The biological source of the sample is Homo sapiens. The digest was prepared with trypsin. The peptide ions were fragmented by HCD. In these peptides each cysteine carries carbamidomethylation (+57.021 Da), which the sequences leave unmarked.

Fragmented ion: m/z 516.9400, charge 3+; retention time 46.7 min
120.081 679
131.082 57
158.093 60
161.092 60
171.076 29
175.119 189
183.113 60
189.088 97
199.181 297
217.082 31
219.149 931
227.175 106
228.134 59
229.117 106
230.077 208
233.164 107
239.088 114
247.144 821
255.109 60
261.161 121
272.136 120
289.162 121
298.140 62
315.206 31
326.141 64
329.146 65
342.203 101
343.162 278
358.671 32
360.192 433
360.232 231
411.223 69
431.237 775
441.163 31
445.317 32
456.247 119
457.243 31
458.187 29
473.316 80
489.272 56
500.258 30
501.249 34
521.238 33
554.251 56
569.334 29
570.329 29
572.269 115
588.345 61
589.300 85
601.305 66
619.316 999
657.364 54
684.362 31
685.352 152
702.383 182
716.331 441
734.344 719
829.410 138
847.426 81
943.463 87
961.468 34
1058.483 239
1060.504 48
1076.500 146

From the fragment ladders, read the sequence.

The neutral mass of the precursor (m/z 516.9400, 3+) is 1547.798 Da.

The y ions, taken from the C-terminus, build up from water plus a proton (19.018):
y1 175.119: +156.101 = R
y2 289.162: +114.043 = N
y4 431.237: +142.075 = maybe A + A
y6 619.316: +188.079 = a gap (could be G + M, or S + T, in either order)
y7 734.344: +115.028 = D
y8 847.426: +113.082 = L/I
y9 961.468: +114.042 = N
y10 1076.500: +115.032 = D
Interval from the last y ion to the full peptide (MH+): 472.31 = residues not identified by this step

Reading the b ions from the N-terminus, with a proton (1.007) as the start:
b2 247.144: +246.137 = a gap (could be F + V, in either order)
b3 360.232: +113.088 = L/I
b4 473.316: +113.084 = L/I
b5 588.345: +115.029 = D
b6 702.383: +114.038 = N

These steps get as far as <246.137>LLDNLD<188.079><142.075>NR, leaving the gaps open. Read L as L or I.

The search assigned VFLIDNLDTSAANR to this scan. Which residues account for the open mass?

The gap of 246.137 is VF, calculated 246.137.
The gap of 188.079 is TS, calculated 188.080.
The gap of 142.075 is AA, calculated 142.074.
Calculated mass 1547.794 Da; observed 1547.798 Da.

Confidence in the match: confident, 99%
Fragment assignments:
120.081,Imm-F
158.093,y1-NH3
161.092,internal-TS-CO
171.076,internal-TS-H2O
175.119,y1
189.088,internal-TS
199.181,internal-LI-CO
217.082,internal-DT
219.149,a2
227.175,internal-LI
228.134,internal-NL
229.117,internal-ID
230.077,internal-DN
233.164,internal-FL-CO
247.144,b2
261.161,internal-FL
272.136,y2-NH3
289.162,y2
342.203,internal-LID
343.162,internal-IDN
358.671,y7-H2O²⁺
360.232,b3
431.237,y4
445.317,a4
456.247,internal-LIDN
458.187,internal-DNLD
473.316,b4
489.272,internal-FLID
500.258,y5-H2O
570.329,b5-H2O
588.345,b5
601.305,y6-H2O
619.316,y6
685.352,b6-NH3
702.383,b6
716.331,y7-H2O
734.344,y7
829.410,y8-H2O
847.426,y8
943.463,y9-H2O
961.468,y9
1058.483,y10-H2O
1076.500,y10